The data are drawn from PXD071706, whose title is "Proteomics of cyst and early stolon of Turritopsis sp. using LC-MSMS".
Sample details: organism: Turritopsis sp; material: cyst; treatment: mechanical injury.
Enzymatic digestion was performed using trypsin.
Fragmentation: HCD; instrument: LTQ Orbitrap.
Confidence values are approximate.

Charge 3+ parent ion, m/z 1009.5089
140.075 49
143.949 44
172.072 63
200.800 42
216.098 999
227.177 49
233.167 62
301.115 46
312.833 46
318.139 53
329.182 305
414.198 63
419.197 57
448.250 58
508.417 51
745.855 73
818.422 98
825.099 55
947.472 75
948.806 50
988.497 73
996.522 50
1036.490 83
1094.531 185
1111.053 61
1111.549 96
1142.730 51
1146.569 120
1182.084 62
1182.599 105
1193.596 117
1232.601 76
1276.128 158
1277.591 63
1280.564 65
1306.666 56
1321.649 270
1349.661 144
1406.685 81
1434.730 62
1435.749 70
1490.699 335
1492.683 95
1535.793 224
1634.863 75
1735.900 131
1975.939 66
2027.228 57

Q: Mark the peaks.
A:
mz,ion
818.422,y7
947.472,y8
1094.531,y9
1193.596,y10
1321.649,y11
1434.730,y12
1535.793,y13
1634.863,y14
1735.900,y15
996.522,y17++
1111.053,y19++
1146.569,y20++
1182.084,y21++
1232.601,y22++
1349.661,y24++
216.098,b2
329.182,b3
1276.128,b23++
301.115,internal-ADN
1111.549,y19++ 13C

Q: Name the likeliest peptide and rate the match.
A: SQIFSTAADNQQTVTIQVFEGERPMTK, 0.99

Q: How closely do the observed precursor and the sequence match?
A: +7.7 ppm, based on a calculated m/z of 1009.5011.

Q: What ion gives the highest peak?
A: m/z 216.098 is identified as b2, representing the first 2 residues (SQ), charge 1+.

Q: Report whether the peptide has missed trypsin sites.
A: The peptide contains none.